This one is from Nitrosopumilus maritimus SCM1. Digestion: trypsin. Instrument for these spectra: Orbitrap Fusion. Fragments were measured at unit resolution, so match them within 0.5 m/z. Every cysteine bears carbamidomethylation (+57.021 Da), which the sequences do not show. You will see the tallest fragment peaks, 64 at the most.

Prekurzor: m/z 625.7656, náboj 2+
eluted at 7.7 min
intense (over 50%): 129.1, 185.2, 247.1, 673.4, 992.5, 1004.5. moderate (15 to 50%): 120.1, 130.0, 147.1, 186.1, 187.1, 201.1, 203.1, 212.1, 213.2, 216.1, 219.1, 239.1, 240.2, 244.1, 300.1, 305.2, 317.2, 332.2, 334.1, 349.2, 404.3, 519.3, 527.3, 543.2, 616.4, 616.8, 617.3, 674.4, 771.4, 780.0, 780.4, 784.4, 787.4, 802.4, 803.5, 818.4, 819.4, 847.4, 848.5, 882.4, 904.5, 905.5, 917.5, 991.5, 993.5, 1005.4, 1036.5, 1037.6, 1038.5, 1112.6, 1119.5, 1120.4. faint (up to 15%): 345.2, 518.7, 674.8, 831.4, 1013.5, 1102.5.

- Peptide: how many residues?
  It contains 11 residues.

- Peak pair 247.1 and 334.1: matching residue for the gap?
  The spacing comes out at 87.0. That corresponds to serine (S), residue mass 87.0.

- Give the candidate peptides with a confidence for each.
  MDSDEPNISDK
Certainty: very strong

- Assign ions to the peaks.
  y6: 673.4
y1-H2O: 129.1
y9: 1004.5
b2: 247.1
y10: 1119.5
y9 iso1: 1005.4
y3: 349.2
a2: 219.1
y6 iso1: 674.4
y8: 917.5
y7: 802.4
y1: 147.1
y3-NH3: 332.2
y7-H2O: 784.4
b7-H2O: 771.4
precursor-H2O^2+: 616.8
b3: 334.1
y7 iso1: 803.5
y10-NH3: 1102.5

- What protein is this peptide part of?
  Transcriptional regulator, ArsR family (Nmar_1359, A9A2L6), residues 1 to 11.

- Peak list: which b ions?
  b2 and b3.

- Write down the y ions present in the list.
  y1, y3, y6, y7, y8, y9 and y10.